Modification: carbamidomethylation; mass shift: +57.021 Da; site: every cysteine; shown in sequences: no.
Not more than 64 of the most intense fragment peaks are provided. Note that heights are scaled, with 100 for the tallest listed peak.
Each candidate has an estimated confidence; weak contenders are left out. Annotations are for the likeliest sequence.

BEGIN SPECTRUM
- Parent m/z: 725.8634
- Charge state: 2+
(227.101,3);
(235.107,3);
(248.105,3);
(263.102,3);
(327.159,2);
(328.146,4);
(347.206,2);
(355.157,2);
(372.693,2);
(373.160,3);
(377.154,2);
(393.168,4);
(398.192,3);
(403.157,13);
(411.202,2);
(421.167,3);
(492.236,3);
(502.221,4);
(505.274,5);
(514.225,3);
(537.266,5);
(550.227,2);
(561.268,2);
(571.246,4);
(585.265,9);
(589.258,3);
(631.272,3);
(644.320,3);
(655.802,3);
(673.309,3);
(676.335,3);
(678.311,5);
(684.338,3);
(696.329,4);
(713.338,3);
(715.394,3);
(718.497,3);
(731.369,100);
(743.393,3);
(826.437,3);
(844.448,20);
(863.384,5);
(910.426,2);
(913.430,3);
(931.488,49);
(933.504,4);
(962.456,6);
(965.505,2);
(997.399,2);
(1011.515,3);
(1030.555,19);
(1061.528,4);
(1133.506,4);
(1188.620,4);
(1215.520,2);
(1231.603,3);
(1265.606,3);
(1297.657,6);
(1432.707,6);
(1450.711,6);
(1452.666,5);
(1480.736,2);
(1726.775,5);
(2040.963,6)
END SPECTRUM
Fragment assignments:
y4+ 505.274
y6+ +PE 731.369
y7+ +I 844.448
y8+ +S 931.488
y9+ +V 1030.555
y11+ +GT 1188.620
b2+ +FD 263.102
b4+ +GT 421.167
y7-H2O+ 826.437
b4-H2O+ 403.157
b5-H2O+ 502.221
b6-H2O+ 589.258
a2+ 235.107
precursor+ 1450.711
internal PE 227.101
internal PET 328.146
internal PETW 514.225
internal PETWA 585.265
Top hit: FDGTVSIPETWAK 99%
PTMs: none
Calculated mass: 1449.7140 Da
Mass error: -1.2 ppm
Matched intensity: 62%
Backbone bonds with an ion: 6 of 12
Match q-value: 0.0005
Taxon: Mus musculus
Precursor neutral mass: 1449.712 Da
Order taken from the database: F1-D2, G3-T4, P8-E9, T10-K13

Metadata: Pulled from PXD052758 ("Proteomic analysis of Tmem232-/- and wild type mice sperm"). The specimen is from Mus musculus. The sample: material: sperm from caudal epididymis; time: 8 weeks old; multiplexed genotypes: Tmem232 knockout and wild type. The digest was prepared with trypsin. These spectra were measured on timsTOF Pro. Where isotope peaks gave a fragment's charge, it was converted to its singly charged m/z.